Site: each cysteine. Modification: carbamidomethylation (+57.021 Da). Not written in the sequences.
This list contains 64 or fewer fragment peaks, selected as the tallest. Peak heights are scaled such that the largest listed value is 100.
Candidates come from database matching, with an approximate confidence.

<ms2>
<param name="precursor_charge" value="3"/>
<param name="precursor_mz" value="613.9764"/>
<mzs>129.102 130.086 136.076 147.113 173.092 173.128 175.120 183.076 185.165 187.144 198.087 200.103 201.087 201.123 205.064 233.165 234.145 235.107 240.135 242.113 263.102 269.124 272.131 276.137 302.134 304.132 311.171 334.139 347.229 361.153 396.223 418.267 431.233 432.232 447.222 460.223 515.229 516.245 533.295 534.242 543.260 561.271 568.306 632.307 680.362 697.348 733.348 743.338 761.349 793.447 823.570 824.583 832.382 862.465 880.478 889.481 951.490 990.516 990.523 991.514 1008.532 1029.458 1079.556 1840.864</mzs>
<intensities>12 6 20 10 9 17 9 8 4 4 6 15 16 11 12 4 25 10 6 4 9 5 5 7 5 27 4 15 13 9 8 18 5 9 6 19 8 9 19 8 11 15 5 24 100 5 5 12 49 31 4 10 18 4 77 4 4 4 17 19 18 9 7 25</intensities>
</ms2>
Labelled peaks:
mz,ion
129.102,y1-H2O+
130.086,y1-NH3+
147.113,y1+
173.092,TA internal
183.076,AE-H2O internal
200.103,AQ internal
201.087,AE internal
201.123,y4-NH3++
205.064,b2+
234.145,y2+
235.107,FD-CO internal
240.135,b3-CH4SO+
263.102,FD internal
276.137,a3+
302.134,TAE internal
304.132,b3+
334.139,FDA internal
347.229,y3+
361.153,b4+
396.223,b5-CH4SO+
418.267,y4+
432.232,y8-NH3++
447.222,IFDA internal
460.223,b5+
533.295,y5+
543.260,b6-H2O+
561.271,b6+
568.306,b7-CH4SO+
632.307,b7+
680.362,y6+
697.348,b8-CH4SO+
743.338,b8-H2O+
761.349,b8+
793.447,y7+
832.382,b9+
862.465,y8-H2O+
880.478,y8+
990.523,y9-H2O+
991.514,y9-NH3+
1008.532,y9+
1029.458,b11-H2O+
Call: M(+15.99)GVGVTAEAQSIFDALSK 0.99
Mods: oxidation on M1
Intensity explained: 80%
Bond coverage: 16 of 17
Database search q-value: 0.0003
Measured neutral mass: 1838.907 Da

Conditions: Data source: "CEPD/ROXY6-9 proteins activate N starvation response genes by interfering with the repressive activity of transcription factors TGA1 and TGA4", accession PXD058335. organism=Arabidopsis thaliana. Proximity labeling (TurboID) was used to identify proteins near the glutaredoxin-like protein ROXY9/CEPD in Arabidopsis roots, to understand how CEPDs activate nitrogen starvation response genes through TGA1/TGA4 transcription factors. Roots from UBQ10:HA2-TurboID-ROXY9 lines (cepd quadruple mutant background) and a UBQ10:HA2-TurboID control line, grown under full-nutrition or full-to-low nitrogen transfer regimes, were biotin-labeled in 4 independent experiments. Sample details: strain: Col-0; material: root; treatment: biotin 150 µM, 1 h; extract: streptavidin pull-down of biotinylated proteins. The digesting enzyme was trypsin. Instrument | Q Exactive HF. Note that fragments of known charge are reported as if singly charged.